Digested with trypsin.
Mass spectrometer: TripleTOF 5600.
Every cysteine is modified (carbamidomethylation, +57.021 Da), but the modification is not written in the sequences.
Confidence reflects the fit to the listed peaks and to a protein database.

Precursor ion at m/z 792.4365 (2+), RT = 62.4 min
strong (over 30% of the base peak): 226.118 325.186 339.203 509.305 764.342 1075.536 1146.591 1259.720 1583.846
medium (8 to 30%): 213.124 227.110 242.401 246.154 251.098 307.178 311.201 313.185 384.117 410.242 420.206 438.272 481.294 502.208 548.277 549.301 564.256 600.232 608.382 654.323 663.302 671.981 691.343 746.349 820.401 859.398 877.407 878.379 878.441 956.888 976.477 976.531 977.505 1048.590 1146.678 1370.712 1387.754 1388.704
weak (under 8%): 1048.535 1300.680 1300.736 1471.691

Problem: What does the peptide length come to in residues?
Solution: It contains 16 residues.

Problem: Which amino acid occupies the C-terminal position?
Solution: It is lysine (K).

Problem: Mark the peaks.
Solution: 226.118 (internal-PQ); 307.178 (b3-H2O+); 313.185 (internal-QIA); 325.186 (b3+); 339.203 (internal-PQI); 410.242 (internal-PQIA); 420.206 (y4+); 438.272 (b4+); 509.305 (b5+); 548.277 (y6+); 608.382 (b6+); 663.302 (y7+); 764.342 (y8+); 976.477 (y10+); 1146.591 (y12+); 1370.712 (y14-NH3+); 1387.754 (y14+)

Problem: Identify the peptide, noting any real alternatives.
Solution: VPQIAVVLTDGASADK
Match confidence: 99%

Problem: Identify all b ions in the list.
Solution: b3, b4, b5 and b6.

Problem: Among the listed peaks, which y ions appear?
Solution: y4, y6, y7, y8, y10, y12 and y14.

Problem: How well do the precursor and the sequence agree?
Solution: Compared with the calculated m/z (792.4356), the error amounts to +1.1 ppm.